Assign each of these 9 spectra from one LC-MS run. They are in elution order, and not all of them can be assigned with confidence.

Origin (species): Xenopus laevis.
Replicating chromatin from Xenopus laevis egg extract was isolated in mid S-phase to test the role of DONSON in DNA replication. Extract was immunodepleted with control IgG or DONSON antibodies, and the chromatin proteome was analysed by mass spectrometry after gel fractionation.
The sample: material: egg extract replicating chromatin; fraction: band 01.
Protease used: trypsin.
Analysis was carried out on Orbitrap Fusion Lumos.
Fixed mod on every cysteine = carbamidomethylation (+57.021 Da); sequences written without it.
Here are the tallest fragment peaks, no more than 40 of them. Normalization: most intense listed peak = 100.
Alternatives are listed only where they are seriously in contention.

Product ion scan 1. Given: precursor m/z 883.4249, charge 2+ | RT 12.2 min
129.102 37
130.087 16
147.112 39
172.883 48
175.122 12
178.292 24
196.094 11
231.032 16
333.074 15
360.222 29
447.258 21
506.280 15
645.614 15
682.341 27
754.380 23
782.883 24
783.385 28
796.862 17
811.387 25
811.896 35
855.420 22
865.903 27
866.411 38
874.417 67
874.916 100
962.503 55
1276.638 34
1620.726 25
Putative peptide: unassigned

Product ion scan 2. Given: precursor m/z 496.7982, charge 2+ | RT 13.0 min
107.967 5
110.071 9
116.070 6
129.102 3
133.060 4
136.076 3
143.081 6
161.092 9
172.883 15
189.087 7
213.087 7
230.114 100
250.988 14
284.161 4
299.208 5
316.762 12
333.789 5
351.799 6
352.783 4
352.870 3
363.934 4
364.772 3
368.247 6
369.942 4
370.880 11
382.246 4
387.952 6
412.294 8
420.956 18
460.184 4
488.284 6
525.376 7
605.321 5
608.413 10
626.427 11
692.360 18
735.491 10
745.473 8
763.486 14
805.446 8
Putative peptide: no peptide assigned

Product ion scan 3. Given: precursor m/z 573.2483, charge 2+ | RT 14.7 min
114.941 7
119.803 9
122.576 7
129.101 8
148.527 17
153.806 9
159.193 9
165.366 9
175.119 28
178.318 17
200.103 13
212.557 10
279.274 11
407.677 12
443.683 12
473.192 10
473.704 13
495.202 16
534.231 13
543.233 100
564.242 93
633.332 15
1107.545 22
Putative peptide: no confident match

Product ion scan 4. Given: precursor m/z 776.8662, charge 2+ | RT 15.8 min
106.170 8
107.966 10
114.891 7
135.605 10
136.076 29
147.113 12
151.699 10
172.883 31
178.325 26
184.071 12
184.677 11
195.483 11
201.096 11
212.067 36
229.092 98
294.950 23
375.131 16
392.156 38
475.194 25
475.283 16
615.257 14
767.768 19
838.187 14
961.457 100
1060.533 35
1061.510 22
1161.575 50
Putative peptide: NNYTVGENADSQIK - 0.90
Mass error: +0.9 ppm
Order not fixed by the main ion series: G6-D10, S11-I13
Peak assignments:
106.170 8 none
107.966 10 none
114.891 7 none
135.605 10 none
136.076 29 Y immonium
147.113 12 y1
151.699 10 none
172.883 31 none
178.325 26 none
184.071 12 none
184.677 11 none
195.483 11 none
201.096 11 a2
212.067 36 b2-NH3
229.092 98 b2
294.950 23 none
375.131 16 b3-NH3
392.156 38 b3
475.194 25 b4-H2O
475.283 16 y4
615.257 14 none
767.768 19 none
838.187 14 none
961.457 100 y9
1060.533 35 y10
1061.510 22 none
1161.575 50 y11

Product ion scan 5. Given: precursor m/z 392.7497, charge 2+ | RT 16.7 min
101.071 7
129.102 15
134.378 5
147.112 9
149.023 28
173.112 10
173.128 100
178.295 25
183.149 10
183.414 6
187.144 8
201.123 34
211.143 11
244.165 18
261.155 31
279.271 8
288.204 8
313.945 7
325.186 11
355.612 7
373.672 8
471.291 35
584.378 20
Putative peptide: unidentified

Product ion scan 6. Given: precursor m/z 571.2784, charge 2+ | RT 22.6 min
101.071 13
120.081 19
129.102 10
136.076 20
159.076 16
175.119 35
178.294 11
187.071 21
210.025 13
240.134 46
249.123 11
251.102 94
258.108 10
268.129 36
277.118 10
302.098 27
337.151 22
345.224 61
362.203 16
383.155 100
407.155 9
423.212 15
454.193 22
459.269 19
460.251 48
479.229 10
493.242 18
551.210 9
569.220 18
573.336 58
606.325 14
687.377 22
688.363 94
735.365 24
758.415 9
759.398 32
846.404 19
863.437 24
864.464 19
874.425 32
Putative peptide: not identified
Some peaks fit a peptide that may have been co-isolated: DYQELMNTK/2 at m/z 571.26, with y3 362.20, b3 407.16, y4 493.24, y5 606.33, y6 735.37

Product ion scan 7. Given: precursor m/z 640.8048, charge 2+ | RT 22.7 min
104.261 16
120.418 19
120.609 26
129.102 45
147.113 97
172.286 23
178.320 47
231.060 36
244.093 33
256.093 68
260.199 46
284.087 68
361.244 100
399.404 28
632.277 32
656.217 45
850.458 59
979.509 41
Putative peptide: unassigned

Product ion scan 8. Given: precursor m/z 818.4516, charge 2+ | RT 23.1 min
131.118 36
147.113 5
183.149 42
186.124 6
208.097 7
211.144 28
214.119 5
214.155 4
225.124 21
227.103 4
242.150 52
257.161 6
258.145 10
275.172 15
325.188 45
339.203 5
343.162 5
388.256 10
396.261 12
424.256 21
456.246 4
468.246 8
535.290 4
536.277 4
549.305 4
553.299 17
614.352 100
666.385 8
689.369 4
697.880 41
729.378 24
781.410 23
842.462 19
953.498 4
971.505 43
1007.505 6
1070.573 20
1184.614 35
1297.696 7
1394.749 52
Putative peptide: no confident match

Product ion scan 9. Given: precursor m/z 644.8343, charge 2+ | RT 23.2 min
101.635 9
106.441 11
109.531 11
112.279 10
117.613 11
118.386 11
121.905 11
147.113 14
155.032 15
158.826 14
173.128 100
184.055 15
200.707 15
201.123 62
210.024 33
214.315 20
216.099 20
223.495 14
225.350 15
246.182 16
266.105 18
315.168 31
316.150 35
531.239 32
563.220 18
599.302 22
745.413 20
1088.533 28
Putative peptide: unidentified